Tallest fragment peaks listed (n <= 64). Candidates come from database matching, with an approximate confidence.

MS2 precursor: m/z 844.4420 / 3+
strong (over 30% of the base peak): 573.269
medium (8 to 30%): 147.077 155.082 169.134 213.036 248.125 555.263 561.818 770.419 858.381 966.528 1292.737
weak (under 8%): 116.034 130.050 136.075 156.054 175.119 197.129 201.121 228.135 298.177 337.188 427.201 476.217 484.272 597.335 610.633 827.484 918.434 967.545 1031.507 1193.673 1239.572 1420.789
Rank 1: KAVQGGGATPVVGAVQGPVPGMPPMTQ - 0.90
Formula: C110H183N31O33S2
Precursor mass error: +0.2 ppm
Share of listed intensity explained: 80%
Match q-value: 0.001
Source protein: U1 small nuclear ribonucleoprotein A (SNRPA, P09012)
Protein positions: 123-149
What each peak is:
m/z 130.050: y1-NH3
m/z 147.077: y1
m/z 155.082: int GP
m/z 169.134: int PV-CO
m/z 197.129: int PV
m/z 228.135: int VQ
m/z 248.125: y2
m/z 298.177: int TPV
m/z 427.201: int PPMT
m/z 476.217: y4
m/z 555.263: y5-H2O
m/z 561.818: b13^2+
m/z 573.269: y5
m/z 597.335: b14^2+
m/z 770.419: b9
m/z 858.381: y8
m/z 966.528: b11
m/z 1193.673: b14
m/z 1239.572: y12
m/z 1292.737: b15
m/z 1420.789: b16

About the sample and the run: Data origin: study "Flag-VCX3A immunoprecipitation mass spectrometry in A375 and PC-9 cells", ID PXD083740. Derived from Homo sapiens. Conditions of this sample: material: nuclear extract; genotype: doxycycline-inducible 3xFlag-VCX3A; extract: anti-Flag immunoprecipitate. The protease used was trypsin. Instrument = Q Exactive HF; fragmentation = HCD.